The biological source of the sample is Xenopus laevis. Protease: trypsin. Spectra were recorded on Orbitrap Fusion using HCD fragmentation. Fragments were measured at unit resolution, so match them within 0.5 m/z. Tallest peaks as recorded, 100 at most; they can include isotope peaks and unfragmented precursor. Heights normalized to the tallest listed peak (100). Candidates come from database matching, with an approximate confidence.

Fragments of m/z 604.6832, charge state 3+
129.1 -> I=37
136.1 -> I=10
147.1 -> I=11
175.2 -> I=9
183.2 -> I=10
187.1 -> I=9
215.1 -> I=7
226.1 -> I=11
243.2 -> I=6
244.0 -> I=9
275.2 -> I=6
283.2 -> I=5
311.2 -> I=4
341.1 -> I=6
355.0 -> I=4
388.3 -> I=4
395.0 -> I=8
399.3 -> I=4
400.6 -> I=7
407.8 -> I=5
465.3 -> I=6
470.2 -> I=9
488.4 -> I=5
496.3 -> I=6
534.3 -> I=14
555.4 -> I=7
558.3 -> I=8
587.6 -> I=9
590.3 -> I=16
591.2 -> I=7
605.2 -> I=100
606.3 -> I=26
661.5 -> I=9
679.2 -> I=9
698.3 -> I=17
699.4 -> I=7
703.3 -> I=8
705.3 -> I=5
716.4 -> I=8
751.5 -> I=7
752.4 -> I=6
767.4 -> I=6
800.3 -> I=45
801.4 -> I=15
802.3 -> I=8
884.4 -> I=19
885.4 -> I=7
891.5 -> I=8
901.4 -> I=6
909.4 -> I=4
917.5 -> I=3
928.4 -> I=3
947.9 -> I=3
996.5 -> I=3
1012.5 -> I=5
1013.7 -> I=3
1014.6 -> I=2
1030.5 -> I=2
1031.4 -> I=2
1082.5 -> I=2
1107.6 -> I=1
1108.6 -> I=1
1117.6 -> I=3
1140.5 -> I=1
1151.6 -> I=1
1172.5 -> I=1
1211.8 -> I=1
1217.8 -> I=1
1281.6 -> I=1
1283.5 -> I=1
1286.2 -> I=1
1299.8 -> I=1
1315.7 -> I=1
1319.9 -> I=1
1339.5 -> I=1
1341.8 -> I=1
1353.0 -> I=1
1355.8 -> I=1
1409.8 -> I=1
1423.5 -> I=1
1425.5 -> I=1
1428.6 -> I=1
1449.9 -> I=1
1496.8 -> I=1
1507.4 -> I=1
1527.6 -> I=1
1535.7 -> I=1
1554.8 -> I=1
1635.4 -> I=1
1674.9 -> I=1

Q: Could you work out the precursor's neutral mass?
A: The expression (m/z − 1.00728) × 3 evaluates to 1811.028 Da.

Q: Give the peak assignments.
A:
* 129.1 = a1
* 175.2 = y1
* 399.3 = y3-NH3
* 470.2 = b4
* 555.4 = b10^2
* 558.3 = y10^2
* 590.3 = y5
* 591.2 = y5 isotope
* 698.3 = b6
* 699.4 = b6 isotope
* 703.3 = y6
* 751.5 = b7-H2O
* 800.3 = y7
* 801.4 = y7 isotope
* 884.4 = b8
* 885.4 = b8 isotope
* 928.4 = y8
* 1012.5 = b9
* 1013.7 = b9 isotope
* 1554.8 = y14

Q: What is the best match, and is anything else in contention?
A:
- RTLVIDADKPISSQLR (99%)

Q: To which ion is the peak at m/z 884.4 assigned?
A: The identity of the m/z 884.4 peak is b8: the first 8 residues (RTLVIDAD), charge 1+.

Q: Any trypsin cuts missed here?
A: 1 in total, after R1.